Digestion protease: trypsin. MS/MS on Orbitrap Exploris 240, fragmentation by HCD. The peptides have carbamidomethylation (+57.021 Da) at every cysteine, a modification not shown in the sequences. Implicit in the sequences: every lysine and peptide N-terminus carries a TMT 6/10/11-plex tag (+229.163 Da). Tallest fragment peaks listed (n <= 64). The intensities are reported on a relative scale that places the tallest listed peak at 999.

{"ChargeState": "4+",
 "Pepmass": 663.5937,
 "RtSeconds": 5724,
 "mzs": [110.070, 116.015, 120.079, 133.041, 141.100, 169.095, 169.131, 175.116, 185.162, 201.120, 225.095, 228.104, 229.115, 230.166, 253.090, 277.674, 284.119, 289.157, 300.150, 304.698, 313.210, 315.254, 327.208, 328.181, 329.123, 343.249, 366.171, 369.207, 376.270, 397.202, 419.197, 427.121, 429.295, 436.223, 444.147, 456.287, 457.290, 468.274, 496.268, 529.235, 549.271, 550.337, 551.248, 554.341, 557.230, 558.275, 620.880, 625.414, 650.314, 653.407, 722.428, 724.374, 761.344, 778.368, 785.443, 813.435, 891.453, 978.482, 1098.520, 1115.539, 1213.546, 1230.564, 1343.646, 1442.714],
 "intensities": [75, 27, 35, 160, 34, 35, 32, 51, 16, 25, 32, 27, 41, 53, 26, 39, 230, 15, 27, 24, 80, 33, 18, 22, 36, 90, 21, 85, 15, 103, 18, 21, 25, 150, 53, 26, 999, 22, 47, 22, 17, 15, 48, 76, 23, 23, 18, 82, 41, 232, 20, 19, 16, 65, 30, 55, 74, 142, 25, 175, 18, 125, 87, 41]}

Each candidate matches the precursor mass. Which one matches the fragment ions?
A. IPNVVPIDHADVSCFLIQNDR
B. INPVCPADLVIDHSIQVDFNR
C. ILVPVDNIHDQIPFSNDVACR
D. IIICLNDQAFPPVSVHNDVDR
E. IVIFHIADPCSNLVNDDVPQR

Candidate B. b and y ions that find a matching peak: 4 for A, 17 for B, 3 for C, 3 for D and 2 for E.

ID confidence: 99%
Peak annotations: 457.290 -> b2, 653.407 -> b4, 284.119 -> internal PAD, 1115.539 -> y9, 133.041 -> imm(C(cam)), 436.223 -> y3, 978.482 -> y8, 1230.564 -> y10, 397.202 -> internal PADL, 343.249 -> b1, 1343.646 -> y11, 625.414 -> a4, 554.341 -> b3, 110.070 -> imm(H), 891.453 -> y7, 778.368 -> y6, 813.435 -> b5, 444.147 -> internal CPAD, 230.166 -> cleaved tag, 175.116 -> y1, 551.248 -> y4, 496.268 -> internal PADLV, 229.115 -> internal DL, 650.314 -> y5, 1442.714 -> y12, 329.123 -> internal CPA, 169.095 -> internal PA, 120.079 -> imm(F), 141.100 -> internal PA-28, 315.254 -> a1, 225.095 -> internal HS, 785.443 -> a5, 300.150 -> internal ADL, 253.090 -> internal DH, 201.120 -> internal SI, 429.295 -> a2, 1098.520 -> y9-17, 558.275 -> y9^2, 328.181 -> internal DLV, 366.171 -> internal IDH, 1213.546 -> y10-17, 419.197 -> y3-17, 549.271 -> y9-18^2, 761.344 -> y6-17, 289.157 -> y2